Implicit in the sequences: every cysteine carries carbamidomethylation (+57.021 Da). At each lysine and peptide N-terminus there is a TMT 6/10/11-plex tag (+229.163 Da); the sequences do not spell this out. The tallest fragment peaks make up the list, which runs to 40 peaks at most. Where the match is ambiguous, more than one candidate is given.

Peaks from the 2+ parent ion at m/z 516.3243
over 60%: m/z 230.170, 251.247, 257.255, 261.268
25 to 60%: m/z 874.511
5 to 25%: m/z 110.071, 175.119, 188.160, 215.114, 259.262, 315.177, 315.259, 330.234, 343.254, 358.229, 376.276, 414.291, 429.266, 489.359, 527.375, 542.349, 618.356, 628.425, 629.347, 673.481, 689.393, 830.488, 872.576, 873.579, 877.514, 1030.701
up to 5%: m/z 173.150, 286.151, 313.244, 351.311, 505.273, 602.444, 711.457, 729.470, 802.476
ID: IAITTAGR, almost certain, 99%
Mods: only the fixed ones; Elemental formula: C42[13C]4H83N12[15N]O13; Protein: WWE domain-containing protein (MGAL_10B077728, A0A8B6DV78); Protein's organism: Mytilus galloprovincialis; Order taken from the database: A6-G7
Matched peaks: whole tag (230.170), y7 (689.393), b2 (414.291), y1 (175.119), a1 (315.259), b3 (527.375), b1 (343.254), b4 (628.425), y2-NH3 (215.114), y6 (618.356), y3-NH3 (286.151), b5 (729.470), b5-H2O (711.457), y5 (505.273)

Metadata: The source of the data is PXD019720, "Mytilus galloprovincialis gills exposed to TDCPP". In terms of species, the sample is from Mytilus galloprovincialis. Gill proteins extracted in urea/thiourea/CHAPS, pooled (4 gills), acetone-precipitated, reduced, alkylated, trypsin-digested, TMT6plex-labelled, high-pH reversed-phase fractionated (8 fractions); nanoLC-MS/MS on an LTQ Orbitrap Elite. Sample conditions: run type: fraction series; material: gills; mixed conditions: control, solvent control (acetone) and TDCPP 10 µg/L at 7 and 28 days; extract: high pH reversed-phase peptide fraction; fraction: fraction 7. Protease: trypsin. Source instrument: LTQ Orbitrap Elite.